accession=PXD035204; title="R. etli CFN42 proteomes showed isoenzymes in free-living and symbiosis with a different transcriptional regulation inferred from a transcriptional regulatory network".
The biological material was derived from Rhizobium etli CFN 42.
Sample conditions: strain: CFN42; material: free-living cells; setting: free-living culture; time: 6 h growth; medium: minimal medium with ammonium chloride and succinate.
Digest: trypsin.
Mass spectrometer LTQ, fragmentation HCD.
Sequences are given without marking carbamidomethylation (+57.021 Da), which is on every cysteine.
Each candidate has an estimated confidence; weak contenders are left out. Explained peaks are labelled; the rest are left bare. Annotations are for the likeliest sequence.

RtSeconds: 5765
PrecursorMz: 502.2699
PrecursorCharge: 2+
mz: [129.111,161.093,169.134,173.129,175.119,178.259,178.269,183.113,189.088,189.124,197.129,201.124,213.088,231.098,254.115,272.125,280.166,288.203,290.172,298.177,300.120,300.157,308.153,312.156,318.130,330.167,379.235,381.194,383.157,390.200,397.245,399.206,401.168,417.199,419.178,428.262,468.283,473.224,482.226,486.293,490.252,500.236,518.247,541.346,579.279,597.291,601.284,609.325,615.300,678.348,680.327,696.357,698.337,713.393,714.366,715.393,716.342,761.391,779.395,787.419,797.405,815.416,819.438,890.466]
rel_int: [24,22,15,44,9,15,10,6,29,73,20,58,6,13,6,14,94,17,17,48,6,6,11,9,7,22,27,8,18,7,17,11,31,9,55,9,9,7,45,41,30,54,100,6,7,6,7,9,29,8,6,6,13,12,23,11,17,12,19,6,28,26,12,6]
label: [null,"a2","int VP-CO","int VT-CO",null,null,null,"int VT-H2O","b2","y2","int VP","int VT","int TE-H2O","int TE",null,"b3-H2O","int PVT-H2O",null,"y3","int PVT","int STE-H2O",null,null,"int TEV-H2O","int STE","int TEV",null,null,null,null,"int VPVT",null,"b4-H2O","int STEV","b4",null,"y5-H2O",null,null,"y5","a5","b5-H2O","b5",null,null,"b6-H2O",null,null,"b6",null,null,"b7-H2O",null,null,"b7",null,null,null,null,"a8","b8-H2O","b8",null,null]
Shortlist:
1. TSTEVPVTVA (confidence 0.99)
Error: +1.9 ppm
Matched intensity: 72%
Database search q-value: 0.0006
From protein: Probable organic hydroperoxide resistance (Osmotically inducible) protein (RHE_CH01174, Q2KB07)
Order not fixed by the main ion series: T1-S2, T3-E4, V9-A10